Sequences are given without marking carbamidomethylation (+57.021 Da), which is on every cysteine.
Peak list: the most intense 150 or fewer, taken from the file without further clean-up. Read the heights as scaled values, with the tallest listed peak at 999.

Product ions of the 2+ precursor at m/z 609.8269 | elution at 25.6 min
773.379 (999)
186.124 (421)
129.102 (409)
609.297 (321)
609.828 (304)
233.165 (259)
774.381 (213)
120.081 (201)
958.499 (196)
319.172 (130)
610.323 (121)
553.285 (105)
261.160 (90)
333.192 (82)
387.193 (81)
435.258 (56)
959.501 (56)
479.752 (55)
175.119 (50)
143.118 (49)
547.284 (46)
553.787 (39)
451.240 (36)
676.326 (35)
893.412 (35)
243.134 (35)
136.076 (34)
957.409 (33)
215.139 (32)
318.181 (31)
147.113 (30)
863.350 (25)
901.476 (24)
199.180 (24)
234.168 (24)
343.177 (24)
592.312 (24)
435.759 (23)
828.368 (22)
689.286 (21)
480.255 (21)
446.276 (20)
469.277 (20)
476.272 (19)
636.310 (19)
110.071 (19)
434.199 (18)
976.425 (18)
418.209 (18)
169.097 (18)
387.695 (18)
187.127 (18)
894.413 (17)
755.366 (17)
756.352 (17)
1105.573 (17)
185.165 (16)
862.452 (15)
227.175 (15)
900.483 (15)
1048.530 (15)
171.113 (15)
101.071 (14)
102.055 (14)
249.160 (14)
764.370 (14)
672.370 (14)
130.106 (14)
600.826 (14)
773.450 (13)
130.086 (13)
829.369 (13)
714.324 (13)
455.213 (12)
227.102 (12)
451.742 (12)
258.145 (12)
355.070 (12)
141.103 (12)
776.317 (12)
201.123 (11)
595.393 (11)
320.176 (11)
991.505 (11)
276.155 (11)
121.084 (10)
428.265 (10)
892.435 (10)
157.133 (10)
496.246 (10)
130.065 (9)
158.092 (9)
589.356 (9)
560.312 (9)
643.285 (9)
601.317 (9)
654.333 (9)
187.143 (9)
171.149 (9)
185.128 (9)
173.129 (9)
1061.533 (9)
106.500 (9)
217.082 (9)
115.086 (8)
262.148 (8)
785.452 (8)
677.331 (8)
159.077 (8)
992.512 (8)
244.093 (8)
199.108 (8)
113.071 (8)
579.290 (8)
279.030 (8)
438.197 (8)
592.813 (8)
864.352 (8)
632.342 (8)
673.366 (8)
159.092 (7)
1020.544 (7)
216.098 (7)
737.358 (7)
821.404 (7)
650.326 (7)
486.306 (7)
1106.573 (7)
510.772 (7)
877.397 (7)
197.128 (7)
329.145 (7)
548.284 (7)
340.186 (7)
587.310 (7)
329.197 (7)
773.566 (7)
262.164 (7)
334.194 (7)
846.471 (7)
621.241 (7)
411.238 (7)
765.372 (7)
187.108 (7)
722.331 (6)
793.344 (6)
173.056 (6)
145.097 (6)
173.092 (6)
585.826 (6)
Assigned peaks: y1 at 175.119, y2 at 262.148, y3 at 319.172, y4 at 434.199, y5 at 547.284, y6 at 676.326, y7 at 773.379, y7++ at 387.193, y8 at 901.476, y8++ at 451.240, y9 at 958.499, y9++ at 479.752, y10 at 1105.573, y10++ at 553.285, b2 at 261.160, b3 at 318.181, b4 at 446.276, b6 at 672.370, b7 at 785.452, b8 at 900.483, y1-NH3 at 158.092, y7-H2O at 755.366, y7-NH3 at 756.352, b4-H2O at 428.265, a2 at 233.165, parent-H2O++ at 600.826, parent-NH3++ at 601.317, parent++ at 609.828, int(DG) at 173.056, int(GK) at 186.124, int(PE-CO) at 199.108, int(EI-CO) at 215.139, int(PE) at 227.102, int(EI) at 243.134, int(FGK) at 333.192, int(PEI) at 340.186, int(PEID) at 455.213, E immonium at 102.055, F immonium at 120.081, F immonium M+1 at 121.084, int(GK) M+1 at 187.127, a2 M+1 at 234.168, b2 M+1 at 262.164, y3 M+1 at 320.176, int(FGK) M+1 at 334.194, y7++ M+1 at 387.695, y8++ M+1 at 451.742, y9++ M+1 at 480.255, y5 M+1 at 548.284, y10++ M+1 at 553.787, parent++ M+1 at 610.323, y6 M+1 at 677.331, y7 M+1 at 774.381, y9 M+1 at 959.501, y10 M+1 at 1106.573
Proposed peptides:
1. LFGKPEIDGSR	firm
Modified residues: none
Intensity explained: 67%
Cleavages seen: 10 of 10
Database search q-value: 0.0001
Residues the ladder does not order: none
Further peaks fit a co-eluting peptide: LIVAVNSDASTK, charge 2, m/z 609.34; its peaks: y1 at 147.113, b2 at 227.175, y7 at 722.331, y8 at 821.404, y9 at 892.435, y10 at 991.505

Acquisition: enzyme=trypsin. For these measurements the instrument was Orbitrap Exploris 480 and fragmentation was done by HCD.